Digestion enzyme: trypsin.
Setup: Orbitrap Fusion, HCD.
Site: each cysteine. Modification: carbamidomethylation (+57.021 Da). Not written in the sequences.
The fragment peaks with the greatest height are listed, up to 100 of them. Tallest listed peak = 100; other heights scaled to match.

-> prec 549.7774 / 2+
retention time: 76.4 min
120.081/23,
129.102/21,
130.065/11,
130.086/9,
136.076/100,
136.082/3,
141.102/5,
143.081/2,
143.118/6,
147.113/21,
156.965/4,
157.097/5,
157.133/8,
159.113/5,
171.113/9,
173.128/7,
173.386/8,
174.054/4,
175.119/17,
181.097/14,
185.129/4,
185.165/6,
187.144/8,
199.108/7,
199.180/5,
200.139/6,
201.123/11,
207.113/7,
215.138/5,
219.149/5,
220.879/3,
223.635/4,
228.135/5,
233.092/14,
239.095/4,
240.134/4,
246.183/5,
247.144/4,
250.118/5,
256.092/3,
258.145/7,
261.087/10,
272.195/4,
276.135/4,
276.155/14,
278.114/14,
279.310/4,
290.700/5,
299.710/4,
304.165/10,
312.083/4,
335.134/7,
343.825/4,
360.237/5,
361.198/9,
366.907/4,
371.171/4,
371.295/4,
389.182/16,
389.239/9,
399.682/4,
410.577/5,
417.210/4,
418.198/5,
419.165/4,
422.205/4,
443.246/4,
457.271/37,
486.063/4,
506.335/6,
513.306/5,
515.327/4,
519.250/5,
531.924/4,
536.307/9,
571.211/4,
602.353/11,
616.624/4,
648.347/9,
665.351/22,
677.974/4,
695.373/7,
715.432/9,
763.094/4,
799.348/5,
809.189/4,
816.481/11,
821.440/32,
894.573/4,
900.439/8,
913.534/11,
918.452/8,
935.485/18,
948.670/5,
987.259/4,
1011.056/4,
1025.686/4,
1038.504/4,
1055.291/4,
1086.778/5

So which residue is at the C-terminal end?
K, lysine.

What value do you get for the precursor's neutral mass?
By the relation M = (m/z − 1.00728) × 2, M is 1097.540 Da.

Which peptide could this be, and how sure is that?
YNGVEFIEK, 0.99

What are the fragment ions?
147.113 is y1 | 276.155 is y2 | 389.239 is y3 | 536.307 is y4 | 665.351 is y5 | 821.440 is y7 | 935.485 is y8 | 278.114 is b2 | 335.134 is b3 | 129.102 is y1-H2O | 130.086 is y1-NH3 | 258.145 is y2-H2O | 918.452 is y8-NH3 | 261.087 is b2-NH3 | 250.118 is a2 | 120.081 is immonium F | 136.076 is immonium Y

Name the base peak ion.
m/z 136.076 represents immonium Y, namely the immonium ion of tyrosine.

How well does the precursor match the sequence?
The m/z calculates to 549.7769, so the error is +0.8 ppm.

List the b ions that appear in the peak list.
b2 and b3.

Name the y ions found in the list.
y1, y2, y3, y4, y5, y7 and y8.